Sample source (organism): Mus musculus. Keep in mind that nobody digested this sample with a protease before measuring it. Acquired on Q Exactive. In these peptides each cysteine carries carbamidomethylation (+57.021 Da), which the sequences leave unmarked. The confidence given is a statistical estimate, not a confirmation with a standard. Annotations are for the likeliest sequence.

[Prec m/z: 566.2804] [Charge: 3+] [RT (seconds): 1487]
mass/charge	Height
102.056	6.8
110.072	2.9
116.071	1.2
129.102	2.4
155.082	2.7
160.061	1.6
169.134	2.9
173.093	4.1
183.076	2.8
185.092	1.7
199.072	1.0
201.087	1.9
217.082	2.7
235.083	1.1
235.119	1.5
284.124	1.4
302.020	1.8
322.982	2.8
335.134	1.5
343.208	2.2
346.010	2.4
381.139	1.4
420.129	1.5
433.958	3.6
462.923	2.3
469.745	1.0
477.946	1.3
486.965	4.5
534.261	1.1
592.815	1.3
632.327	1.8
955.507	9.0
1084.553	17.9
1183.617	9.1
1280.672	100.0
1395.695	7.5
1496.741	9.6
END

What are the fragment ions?
343.21 → y3 +APR
955.51 → y8
1084.55 → y9 +E
1183.62 → y10 +V
1280.67 → y11 +P
1395.70 → y12 +D
1496.74 → y13 +T
201.09 → b2 +EA
469.75 → y8-NH3^2+
534.26 → y9-NH3^2+
632.33 → y11-NH3^2+
183.08 → b2-H2O
284.12 → b3-H2O
102.06 → a1
173.09 → a2
199.07 → internal TD-H2O
217.08 → internal TD

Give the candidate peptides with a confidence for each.
EATDPVEQRAQEAPR [99%]